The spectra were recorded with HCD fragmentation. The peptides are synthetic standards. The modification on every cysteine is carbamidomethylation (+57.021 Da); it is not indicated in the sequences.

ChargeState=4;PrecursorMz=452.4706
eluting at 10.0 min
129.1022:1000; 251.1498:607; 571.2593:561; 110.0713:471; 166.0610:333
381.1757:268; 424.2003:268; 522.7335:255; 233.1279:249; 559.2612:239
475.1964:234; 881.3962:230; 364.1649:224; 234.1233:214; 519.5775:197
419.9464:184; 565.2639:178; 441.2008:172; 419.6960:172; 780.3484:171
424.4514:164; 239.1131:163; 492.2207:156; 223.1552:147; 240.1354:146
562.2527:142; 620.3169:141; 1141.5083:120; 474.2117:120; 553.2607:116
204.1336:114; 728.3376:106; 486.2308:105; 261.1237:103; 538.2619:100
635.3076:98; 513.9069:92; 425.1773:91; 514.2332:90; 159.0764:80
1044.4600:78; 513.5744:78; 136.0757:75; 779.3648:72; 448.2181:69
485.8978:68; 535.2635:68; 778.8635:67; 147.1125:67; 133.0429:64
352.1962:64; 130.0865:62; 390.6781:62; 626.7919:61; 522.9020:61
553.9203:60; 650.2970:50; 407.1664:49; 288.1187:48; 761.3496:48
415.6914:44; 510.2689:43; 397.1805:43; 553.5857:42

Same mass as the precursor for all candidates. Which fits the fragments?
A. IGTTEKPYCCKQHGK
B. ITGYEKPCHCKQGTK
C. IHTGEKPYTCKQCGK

Choice C, IHTGEKPYTCKQCGK.

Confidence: confident, 99%
Fragment assignments:
* 110.0713 = imm(H)
* 129.1022 = y1-H2O
* 130.0865 = y1-NH3
* 133.0429 = imm(C(cam))
* 136.0757 = imm(Y)
* 147.1125 = y1
* 159.0764 = int TG
* 204.1336 = y2
* 223.1552 = a2
* 233.1279 = int PY-CO
* 239.1131 = int HT
* 251.1498 = b2
* 261.1237 = int PY
* 288.1187 = int TGE
* 352.1962 = b3
* 364.1649 = y3
* 381.1757 = y9^3
* 390.6781 = y6^2
* 424.2003 = y14^4
* 424.4514 = y14^4 iso1
* 425.1773 = int HTGE
* 441.2008 = y7^2
* 448.2181 = prec-NH3^4
* 474.2117 = y4-H2O
* 475.1964 = y4-NH3
* 485.8978 = y12^3
* 486.2308 = y12^3 iso1
* 492.2207 = y4
* 510.2689 = a5
* 519.5775 = y13^3
* 522.7335 = y8^2
* 538.2619 = b5
* 562.2527 = y9-H2O^2
* 565.2639 = y14^3
* 571.2593 = y9^2
* 620.3169 = y5
* 626.7919 = y10-NH3^2
* 635.3076 = y10^2
* 650.2970 = int PYTCK
* 728.3376 = y12^2
* 778.8635 = y13^2
* 779.3648 = y13^2 iso1
* 780.3484 = y6
* 881.3962 = y7
* 1044.4600 = y8
* 1141.5083 = y9